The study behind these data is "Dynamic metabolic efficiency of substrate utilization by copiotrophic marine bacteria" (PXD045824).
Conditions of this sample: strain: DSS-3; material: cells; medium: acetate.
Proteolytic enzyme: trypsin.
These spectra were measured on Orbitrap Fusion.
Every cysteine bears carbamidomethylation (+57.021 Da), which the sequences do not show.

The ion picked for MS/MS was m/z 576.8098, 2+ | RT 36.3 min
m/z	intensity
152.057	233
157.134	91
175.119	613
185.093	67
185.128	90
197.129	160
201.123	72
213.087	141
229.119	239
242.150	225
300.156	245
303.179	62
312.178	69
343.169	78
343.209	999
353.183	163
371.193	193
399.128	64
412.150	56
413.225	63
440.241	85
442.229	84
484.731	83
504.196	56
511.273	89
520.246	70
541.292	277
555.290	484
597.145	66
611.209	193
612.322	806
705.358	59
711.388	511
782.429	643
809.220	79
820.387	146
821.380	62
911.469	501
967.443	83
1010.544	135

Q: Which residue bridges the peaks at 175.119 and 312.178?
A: Difference 137.059, in line with histidine (H) (residue mass 137.059).

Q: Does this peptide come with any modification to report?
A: Nope.

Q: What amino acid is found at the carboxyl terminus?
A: R, arginine.

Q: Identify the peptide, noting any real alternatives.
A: AAVEAVAQTHR
Estimated confidence: secure, 99%

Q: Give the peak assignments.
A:
y1	175.119
y2	312.178
y3	413.225
y5	612.322
y6	711.388
y7	782.429
y8	911.469
y9	1010.544
b3	242.150
b4	371.193
b5	442.229
b4-H2O	353.183
int VE-CO	201.123
int VE	229.119
int AVE	300.156

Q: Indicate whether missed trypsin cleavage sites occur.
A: It has none.